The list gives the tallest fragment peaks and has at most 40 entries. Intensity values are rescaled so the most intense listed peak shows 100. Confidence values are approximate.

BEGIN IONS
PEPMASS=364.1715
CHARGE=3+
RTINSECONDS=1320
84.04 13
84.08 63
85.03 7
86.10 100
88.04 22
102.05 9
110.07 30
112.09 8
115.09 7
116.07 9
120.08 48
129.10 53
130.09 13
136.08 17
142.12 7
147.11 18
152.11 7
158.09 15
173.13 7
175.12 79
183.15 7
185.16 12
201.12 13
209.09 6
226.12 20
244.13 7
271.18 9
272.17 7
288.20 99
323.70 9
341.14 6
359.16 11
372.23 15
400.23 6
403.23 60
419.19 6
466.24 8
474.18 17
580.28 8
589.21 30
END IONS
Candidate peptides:
1. DKDDDVDLR: 99%
Error: -1.1 ppm; Matched intensity: 61%; Bonds covered: 7 of 8; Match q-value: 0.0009; Protein: Uncharacterized protein YGR237C (YGR237C, P50089); Protein's organism: Saccharomyces cerevisiae; Neutral mass: 1089.493 Da; Order not fixed by the main ion series: D1-K2
Fragment ions:
ion	m/z
imm(K-NH3)	84.08
imm(L/I)	86.10
a1	88.04
imm(R-NH3)	112.09
y1-NH3	158.09
y1	175.12
b2-H2O	226.12
b2	244.13
y2-NH3	271.18
y2	288.20
b3-H2O	341.14
b3	359.16
y3	403.23
b4	474.18
b5	589.21

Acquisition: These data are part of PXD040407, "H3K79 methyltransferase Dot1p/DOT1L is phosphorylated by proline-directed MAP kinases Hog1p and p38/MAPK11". Sample organism: Saccharomyces cerevisiae. Sample conditions: material: purified Dot1p protein (gel band). The peptides result from digestion with trypsin. The instrument in this experiment was Q Exactive HF.